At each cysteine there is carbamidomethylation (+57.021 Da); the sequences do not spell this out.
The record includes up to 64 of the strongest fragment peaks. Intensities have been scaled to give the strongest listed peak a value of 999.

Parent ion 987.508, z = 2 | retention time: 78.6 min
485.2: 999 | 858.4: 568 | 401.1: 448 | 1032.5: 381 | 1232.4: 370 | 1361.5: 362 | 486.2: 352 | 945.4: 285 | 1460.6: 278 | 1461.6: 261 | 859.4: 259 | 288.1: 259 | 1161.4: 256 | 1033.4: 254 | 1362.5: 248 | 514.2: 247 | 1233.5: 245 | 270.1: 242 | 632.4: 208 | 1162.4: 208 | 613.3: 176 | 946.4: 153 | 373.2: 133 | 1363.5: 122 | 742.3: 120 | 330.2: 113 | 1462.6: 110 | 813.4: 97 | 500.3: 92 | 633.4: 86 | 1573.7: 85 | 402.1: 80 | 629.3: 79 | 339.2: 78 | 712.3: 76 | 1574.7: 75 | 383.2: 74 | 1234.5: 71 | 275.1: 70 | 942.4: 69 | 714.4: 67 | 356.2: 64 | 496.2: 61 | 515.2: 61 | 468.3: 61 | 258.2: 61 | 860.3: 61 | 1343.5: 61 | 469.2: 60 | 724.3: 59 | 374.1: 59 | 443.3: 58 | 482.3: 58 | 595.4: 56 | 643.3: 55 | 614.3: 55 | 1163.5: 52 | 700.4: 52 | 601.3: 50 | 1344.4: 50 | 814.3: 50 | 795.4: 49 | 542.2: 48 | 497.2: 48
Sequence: ASEIIVEAESSPEFPLQK
Confidence: 0.99
Mods: none | Chemical formula: C88H140N20O31 | Theoretical neutral mass: 1972.9993 Da | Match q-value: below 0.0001 | Precursor neutral mass: 1973.001 Da
Peak labels:
275.1  y2
485.2  y4
632.4  y5
858.4  y7
945.4  y8
1032.5  y9
1161.4  y10
1232.4  y11
1361.5  y12
1460.6  y13
1573.7  y14
288.1  b3
401.1  b4
514.2  b5
613.3  b6
742.3  b7
813.4  b8
942.4  b9
258.2  y2-NH3
468.3  y4-NH3
1343.5  y12-H2O
270.1  b3-H2O
383.2  b4-H2O
496.2  b5-H2O
595.4  b6-H2O
724.3  b7-H2O
795.4  b8-H2O
373.2  a4
714.4  a7
402.1  b4 isotope
486.2  y4 isotope
515.2  b5 isotope
633.4  y5 isotope
814.3  b8 isotope
859.4  y7 isotope
946.4  y8 isotope
1033.4  y9 isotope
1162.4  y10 isotope
1233.5  y11 isotope
1344.4  y12-H2O isotope
1362.5  y12 isotope
1461.6  y13 isotope
1574.7  y14 isotope

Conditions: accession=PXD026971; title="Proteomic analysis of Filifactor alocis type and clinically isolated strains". The sample was obtained from Filifactor alocis. The study compares the whole proteomes of a Filifactor alocis reference strain and nine clinical oral isolates by label-free quantification, in triplicate cultures per strain. Strains carrying the RTX toxin gene ftxA are compared with strains lacking it. Recorded for this sample: material: cells; medium: fastidious anaerobe agar; time: 3 days; extract: tryptic digest (PreOmics iST). The sample was digested using trypsin. Spectra from Orbitrap Fusion, fragmentation method HCD. Fragment m/z values are accurate only to about 0.5.